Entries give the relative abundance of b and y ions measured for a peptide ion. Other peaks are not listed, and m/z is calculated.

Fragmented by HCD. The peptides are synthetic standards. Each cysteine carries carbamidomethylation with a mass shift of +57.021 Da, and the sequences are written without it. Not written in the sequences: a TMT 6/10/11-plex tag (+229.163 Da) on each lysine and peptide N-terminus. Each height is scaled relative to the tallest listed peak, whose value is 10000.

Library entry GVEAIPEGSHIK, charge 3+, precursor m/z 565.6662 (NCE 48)
x: 996.5676 | y: 200 | annotation: y7
x: 899.5148 | y: 100 | annotation: y6
x: 770.4722 | y: 300 | annotation: y5
x: 713.4507 | y: 100 | annotation: y4
x: 699.4238 | y: 1500 | annotation: b5
x: 626.4187 | y: 500 | annotation: y3
x: 586.3398 | y: 7900 | annotation: b4
x: 515.3027 | y: 10000 | annotation: b3
x: 498.7874 | y: 100 | annotation: y7(2+)
x: 489.3598 | y: 3999 | annotation: y2
x: 386.2601 | y: 2400 | annotation: b2
x: 385.7397 | y: 100 | annotation: y5(2+)
x: 376.2757 | y: 5801 | annotation: y1
x: 313.7130 | y: 700 | annotation: y3(2+)
x: 287.1917 | y: 1400 | annotation: b1

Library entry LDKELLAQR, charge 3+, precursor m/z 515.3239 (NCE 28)
x: 729.4254 | y: 400 | annotation: y6
x: 685.4264 | y: 6401 | annotation: b8(2+)
x: 621.3971 | y: 6401 | annotation: b7(2+)
x: 601.3588 | y: 2100 | annotation: y8(2+)
x: 600.3828 | y: 1500 | annotation: y5
x: 585.8785 | y: 7402 | annotation: b6(2+)
x: 543.8453 | y: 10000 | annotation: y7(2+)
x: 529.3365 | y: 6699 | annotation: b5(2+)
x: 487.2987 | y: 600 | annotation: y4
x: 472.7945 | y: 5498 | annotation: b4(2+)
x: 458.2812 | y: 3899 | annotation: b2
x: 408.2732 | y: 700 | annotation: b3(2+)
x: 374.2146 | y: 500 | annotation: y3
x: 343.2543 | y: 1000 | annotation: b1
x: 303.1775 | y: 200 | annotation: y2
x: 175.1190 | y: 6802 | annotation: y1

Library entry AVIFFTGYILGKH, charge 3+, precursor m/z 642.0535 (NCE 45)
x: 1128.6292 | y: 200 | annotation: b8
x: 1016.6090 | y: 100 | annotation: y7
x: 965.5658 | y: 1801 | annotation: b7
x: 908.5443 | y: 900 | annotation: b6
x: 807.4966 | y: 1700 | annotation: b5
x: 796.5242 | y: 400 | annotation: y5
x: 683.4402 | y: 2200 | annotation: y4
x: 660.4282 | y: 7700 | annotation: b4
x: 570.3561 | y: 2800 | annotation: y3
x: 513.3598 | y: 10000 | annotation: b3
x: 400.2757 | y: 6899 | annotation: b2
x: 342.2237 | y: 800 | annotation: y4(2+)
x: 301.2073 | y: 3000 | annotation: b1
x: 285.6817 | y: 800 | annotation: y3(2+)
x: 257.1710 | y: 300 | annotation: y2(2+)
x: 156.0768 | y: 3701 | annotation: y1

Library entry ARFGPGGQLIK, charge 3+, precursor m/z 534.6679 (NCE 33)
x: 1113.6366 | y: 400 | annotation: b9
x: 1000.5526 | y: 500 | annotation: b8
x: 941.5981 | y: 300 | annotation: y7
x: 787.5239 | y: 500 | annotation: y5
x: 730.5024 | y: 300 | annotation: y4
x: 613.8640 | y: 1899 | annotation: b10(2+)
x: 602.4438 | y: 4099 | annotation: y3
x: 557.3220 | y: 3601 | annotation: b9(2+)
x: 500.7799 | y: 4900 | annotation: b8(2+)
x: 489.3598 | y: 8701 | annotation: y2
x: 471.3027 | y: 500 | annotation: y7(2+)
x: 436.7506 | y: 900 | annotation: b7(2+)
x: 408.2399 | y: 500 | annotation: b6(2+)
x: 379.7292 | y: 200 | annotation: b5(2+)
x: 376.2757 | y: 10000 | annotation: y1
x: 331.2028 | y: 700 | annotation: b4(2+)
x: 302.6920 | y: 300 | annotation: b3(2+)
x: 301.2073 | y: 300 | annotation: b1
x: 245.1835 | y: 300 | annotation: y2(2+)
x: 229.1579 | y: 1000 | annotation: b2(2+)

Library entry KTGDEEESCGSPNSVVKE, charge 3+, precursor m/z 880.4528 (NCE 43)
x: 1334.6840 | y: 400 | annotation: b8
x: 1247.6520 | y: 800 | annotation: b7
x: 1145.6364 | y: 300 | annotation: y9
x: 1118.6094 | y: 1100 | annotation: b6
x: 1088.6149 | y: 200 | annotation: y8
x: 1001.5829 | y: 2000 | annotation: y7
x: 989.5668 | y: 800 | annotation: b5
x: 904.5301 | y: 1300 | annotation: y6
x: 860.5242 | y: 3201 | annotation: b4
x: 819.8877 | y: 600 | annotation: b11(2+)
x: 790.4872 | y: 2600 | annotation: y5
x: 776.3717 | y: 1200 | annotation: b10(2+)
x: 747.8610 | y: 600 | annotation: b9(2+)
x: 745.4973 | y: 200 | annotation: b3
x: 703.4551 | y: 1400 | annotation: y4
x: 688.4758 | y: 400 | annotation: b2
x: 667.8456 | y: 1899 | annotation: b8(2+)
x: 653.3372 | y: 100 | annotation: y10(2+)
x: 624.3297 | y: 4099 | annotation: b7(2+)
x: 604.3867 | y: 6602 | annotation: y3
x: 587.4281 | y: 2400 | annotation: b1
x: 559.8083 | y: 4399 | annotation: b6(2+)
x: 505.3183 | y: 7700 | annotation: y2
x: 495.2870 | y: 3000 | annotation: b5(2+)
x: 430.7657 | y: 10000 | annotation: b4(2+)
x: 373.2523 | y: 300 | annotation: b3(2+)
x: 344.7415 | y: 300 | annotation: b2(2+)
x: 294.2177 | y: 500 | annotation: b1(2+)

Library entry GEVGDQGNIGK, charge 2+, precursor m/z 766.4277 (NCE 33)
x: 1245.6637 | y: 300 | annotation: y10
x: 1156.5796 | y: 500 | annotation: b10
x: 1116.6211 | y: 1200 | annotation: y9
x: 1099.5581 | y: 1300 | annotation: b9
x: 1017.5526 | y: 2000 | annotation: y8
x: 986.4741 | y: 1700 | annotation: b8
x: 960.5312 | y: 800 | annotation: y7
x: 872.4312 | y: 500 | annotation: b7
x: 845.5042 | y: 6201 | annotation: y6
x: 815.4097 | y: 1400 | annotation: b6
x: 717.4457 | y: 2000 | annotation: y5
x: 687.3511 | y: 10000 | annotation: b5
x: 660.4242 | y: 700 | annotation: y4
x: 572.3242 | y: 900 | annotation: b4
x: 546.3813 | y: 1400 | annotation: y3
x: 515.3027 | y: 2500 | annotation: b3
x: 433.2972 | y: 4399 | annotation: y2
x: 416.2343 | y: 3899 | annotation: b2
x: 376.2757 | y: 1801 | annotation: y1
x: 287.1917 | y: 900 | annotation: b1

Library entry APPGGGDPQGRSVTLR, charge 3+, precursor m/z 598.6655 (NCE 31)
x: 810.4388 | y: 200 | annotation: b15(2+)
x: 781.4042 | y: 3201 | annotation: b7
x: 753.8967 | y: 100 | annotation: b14(2+)
x: 747.3946 | y: 1100 | annotation: y15(2+)
x: 698.8682 | y: 100 | annotation: y14(2+)
x: 507.2962 | y: 10000 | annotation: y9(2+)
x: 398.2601 | y: 100 | annotation: b2
x: 301.2073 | y: 900 | annotation: b1
x: 175.1190 | y: 400 | annotation: y1